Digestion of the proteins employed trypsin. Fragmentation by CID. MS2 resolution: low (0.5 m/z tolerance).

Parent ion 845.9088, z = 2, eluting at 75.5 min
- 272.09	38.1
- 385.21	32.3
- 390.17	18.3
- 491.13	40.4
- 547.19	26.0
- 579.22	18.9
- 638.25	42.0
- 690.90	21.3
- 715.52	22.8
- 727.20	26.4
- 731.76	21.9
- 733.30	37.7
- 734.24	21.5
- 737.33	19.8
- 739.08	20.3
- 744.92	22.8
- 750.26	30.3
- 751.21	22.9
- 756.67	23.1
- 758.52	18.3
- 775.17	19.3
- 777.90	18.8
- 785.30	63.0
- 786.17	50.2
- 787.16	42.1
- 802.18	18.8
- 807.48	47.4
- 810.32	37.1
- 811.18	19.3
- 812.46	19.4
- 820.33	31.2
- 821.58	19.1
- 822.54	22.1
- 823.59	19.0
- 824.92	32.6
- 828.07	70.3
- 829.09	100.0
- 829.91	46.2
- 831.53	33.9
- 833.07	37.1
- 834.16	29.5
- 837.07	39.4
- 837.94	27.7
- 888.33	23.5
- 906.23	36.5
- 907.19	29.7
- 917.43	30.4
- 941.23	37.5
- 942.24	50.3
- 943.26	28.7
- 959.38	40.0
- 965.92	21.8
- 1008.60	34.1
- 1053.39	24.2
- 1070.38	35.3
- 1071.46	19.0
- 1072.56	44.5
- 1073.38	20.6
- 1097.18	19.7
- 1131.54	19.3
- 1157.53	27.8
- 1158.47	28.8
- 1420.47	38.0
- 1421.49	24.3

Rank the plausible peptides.
SDFTGLEGVFFTGASR, probability 0.99

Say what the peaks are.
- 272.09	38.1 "n/a"
- 385.21	32.3 "n/a"
- 390.17	18.3 "y4"
- 491.13	40.4 "y5"
- 547.19	26.0 "n/a"
- 579.22	18.9 "n/a"
- 638.25	42.0 "y6"
- 690.90	21.3 "n/a"
- 715.52	22.8 "n/a"
- 727.20	26.4 "n/a"
- 731.76	21.9 "n/a"
- 733.30	37.7 "n/a"
- 734.24	21.5 "n/a"
- 737.33	19.8 "n/a"
- 739.08	20.3 "n/a"
- 744.92	22.8 "y14++"
- 750.26	30.3 "b7"
- 751.21	22.9 "n/a"
- 756.67	23.1 "n/a"
- 758.52	18.3 "n/a"
- 775.17	19.3 "n/a"
- 777.90	18.8 "n/a"
- 785.30	63.0 "y7"
- 786.17	50.2 "n/a"
- 787.16	42.1 "n/a"
- 802.18	18.8 "y15++"
- 807.48	47.4 "n/a"
- 810.32	37.1 "n/a"
- 811.18	19.3 "n/a"
- 812.46	19.4 "n/a"
- 820.33	31.2 "n/a"
- 821.58	19.1 "n/a"
- 822.54	22.1 "n/a"
- 823.59	19.0 "n/a"
- 824.92	32.6 "n/a"
- 828.07	70.3 "n/a"
- 829.09	100.0 "n/a"
- 829.91	46.2 "n/a"
- 831.53	33.9 "n/a"
- 833.07	37.1 "n/a"
- 834.16	29.5 "n/a"
- 837.07	39.4 "precursor-H2O++"
- 837.94	27.7 "n/a"
- 888.33	23.5 "b9-H2O"
- 906.23	36.5 "b9"
- 907.19	29.7 "n/a"
- 917.43	30.4 "n/a"
- 941.23	37.5 "y9"
- 942.24	50.3 "n/a"
- 943.26	28.7 "n/a"
- 959.38	40.0 "n/a"
- 965.92	21.8 "n/a"
- 1008.60	34.1 "n/a"
- 1053.39	24.2 "b10"
- 1070.38	35.3 "y10"
- 1071.46	19.0 "y10 isotope"
- 1072.56	44.5 "n/a"
- 1073.38	20.6 "n/a"
- 1097.18	19.7 "n/a"
- 1131.54	19.3 "n/a"
- 1157.53	27.8 "n/a"
- 1158.47	28.8 "n/a"
- 1420.47	38.0 "n/a"
- 1421.49	24.3 "n/a"

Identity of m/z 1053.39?
Peak at m/z 1053.39, assigned b10: the first 10 residues (SDFTGLEGVF), charge 1+.

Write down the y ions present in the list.
y4, y5, y6, y7, y9, y10, y14 and y15.

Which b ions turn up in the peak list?
b7, b9 and b10.